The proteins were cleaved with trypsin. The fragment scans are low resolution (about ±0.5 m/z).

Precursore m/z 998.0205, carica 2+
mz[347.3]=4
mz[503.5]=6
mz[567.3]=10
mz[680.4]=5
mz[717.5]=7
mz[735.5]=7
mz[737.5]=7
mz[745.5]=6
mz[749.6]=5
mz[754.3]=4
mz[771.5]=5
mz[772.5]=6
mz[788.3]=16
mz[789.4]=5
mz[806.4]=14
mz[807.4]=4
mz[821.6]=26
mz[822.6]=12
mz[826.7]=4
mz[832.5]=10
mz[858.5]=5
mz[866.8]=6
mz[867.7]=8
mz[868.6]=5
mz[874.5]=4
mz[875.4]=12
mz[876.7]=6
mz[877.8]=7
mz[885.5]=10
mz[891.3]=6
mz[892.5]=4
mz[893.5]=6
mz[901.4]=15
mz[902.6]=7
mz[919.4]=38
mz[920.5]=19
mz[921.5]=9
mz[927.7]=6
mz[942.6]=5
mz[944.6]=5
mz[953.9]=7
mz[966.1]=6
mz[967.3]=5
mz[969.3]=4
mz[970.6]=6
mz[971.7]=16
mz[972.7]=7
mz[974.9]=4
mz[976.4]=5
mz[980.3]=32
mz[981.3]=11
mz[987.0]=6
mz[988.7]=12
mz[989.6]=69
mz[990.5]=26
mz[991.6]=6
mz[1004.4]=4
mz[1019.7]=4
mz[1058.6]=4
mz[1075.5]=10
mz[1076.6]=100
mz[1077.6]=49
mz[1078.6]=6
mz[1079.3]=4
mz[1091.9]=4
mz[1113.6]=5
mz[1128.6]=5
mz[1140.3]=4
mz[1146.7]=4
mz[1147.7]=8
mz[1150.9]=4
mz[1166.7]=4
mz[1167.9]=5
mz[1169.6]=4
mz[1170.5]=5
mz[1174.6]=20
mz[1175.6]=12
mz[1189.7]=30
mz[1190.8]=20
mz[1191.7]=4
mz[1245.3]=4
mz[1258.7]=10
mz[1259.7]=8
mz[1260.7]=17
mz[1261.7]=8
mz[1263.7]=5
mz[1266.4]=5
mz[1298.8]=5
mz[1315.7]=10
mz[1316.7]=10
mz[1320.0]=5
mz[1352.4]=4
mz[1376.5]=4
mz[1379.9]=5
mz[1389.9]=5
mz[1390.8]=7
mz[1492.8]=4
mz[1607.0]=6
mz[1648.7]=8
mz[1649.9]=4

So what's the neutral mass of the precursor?
The m/z less the proton mass (1.00728), all multiplied by 2, is 1994.026 Da.

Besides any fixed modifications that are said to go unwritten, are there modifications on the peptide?
No reportable modification.

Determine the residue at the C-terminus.
It is lysine (K).

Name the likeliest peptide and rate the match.
1) ELFTDEALSPFLEGVTVK (prob. 99%)

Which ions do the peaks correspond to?
1076.6,y10
989.6,y9
1077.6,y10 isotope
919.4,b8
1189.7,y11
990.5,y9 isotope
1190.8,y11 isotope
920.5,b8 isotope
1260.7,y12
788.3,b7-H2O
901.4,b8-H2O
806.4,b7
875.4,y8-NH3
1075.5,a10
1648.7,b15
1261.7,y12 isotope
902.6,b8-H2O isotope
745.5,y7
891.3,a8
1389.9,y13
789.4,b7-H2O isotope
1492.8,b13
1058.6,y10-H2O
874.5,y8-H2O
807.4,b7 isotope
347.3,y3
1649.9,b15 isotope
892.5,y8